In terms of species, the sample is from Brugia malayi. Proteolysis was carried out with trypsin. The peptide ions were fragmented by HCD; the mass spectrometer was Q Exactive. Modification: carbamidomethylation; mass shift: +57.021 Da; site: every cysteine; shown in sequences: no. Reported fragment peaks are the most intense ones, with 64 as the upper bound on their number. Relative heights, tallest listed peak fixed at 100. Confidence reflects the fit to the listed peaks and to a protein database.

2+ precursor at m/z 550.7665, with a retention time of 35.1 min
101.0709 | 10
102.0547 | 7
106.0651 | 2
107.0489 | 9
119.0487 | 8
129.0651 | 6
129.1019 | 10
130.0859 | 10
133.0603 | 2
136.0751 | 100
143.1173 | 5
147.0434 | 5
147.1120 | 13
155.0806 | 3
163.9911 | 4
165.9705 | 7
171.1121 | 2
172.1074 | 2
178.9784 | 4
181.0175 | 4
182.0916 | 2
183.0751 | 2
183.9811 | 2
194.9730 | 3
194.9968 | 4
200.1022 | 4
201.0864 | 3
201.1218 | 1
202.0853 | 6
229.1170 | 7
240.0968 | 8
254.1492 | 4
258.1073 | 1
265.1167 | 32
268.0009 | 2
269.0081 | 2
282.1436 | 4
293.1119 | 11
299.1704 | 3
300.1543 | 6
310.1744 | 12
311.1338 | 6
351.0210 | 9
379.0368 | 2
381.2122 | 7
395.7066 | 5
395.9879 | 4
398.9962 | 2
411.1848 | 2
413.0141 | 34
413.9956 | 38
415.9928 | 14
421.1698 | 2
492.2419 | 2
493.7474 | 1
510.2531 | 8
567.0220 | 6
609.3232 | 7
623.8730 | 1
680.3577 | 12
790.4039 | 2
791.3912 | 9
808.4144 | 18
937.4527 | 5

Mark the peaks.
y1 +K = 147.1120 | y2 +Y = 310.1744 | y3 +A = 381.2122 | y4 +E = 510.2531 | y5 +V = 609.3232 | y6 +A = 680.3577 | y7 +Q = 808.4144 | y8 +E = 937.4527 | b2 +YE = 293.1119 | b3 +Q = 421.1698 | y1-H2O = 129.1019 | y1-NH3 = 130.0859 | y4-H2O = 492.2419 | y7-H2O = 790.4039 | y7-NH3 = 791.3912 | y7-H2O++ = 395.7066 | a2 = 265.1167 | internal AV-CO = 143.1173 | internal AV = 171.1121 | internal QA-CO = 172.1074 | internal EA-H2O = 183.0751 | internal QA = 200.1022 | internal EA = 201.0864 | internal VE-CO = 201.1218 | internal VE = 229.1170 | internal EQ-H2O = 240.0968 | internal EQ = 258.1073 | internal AVE-H2O = 282.1436 | internal QAV = 299.1704 | internal AVE = 300.1543 | imm(Q) = 101.0709 | imm(E) = 102.0547 | imm(Y) = 136.0751

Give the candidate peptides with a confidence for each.
YEQAVEAYK - 99%

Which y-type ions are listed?
y1, y2, y3, y4, y5, y6, y7 and y8.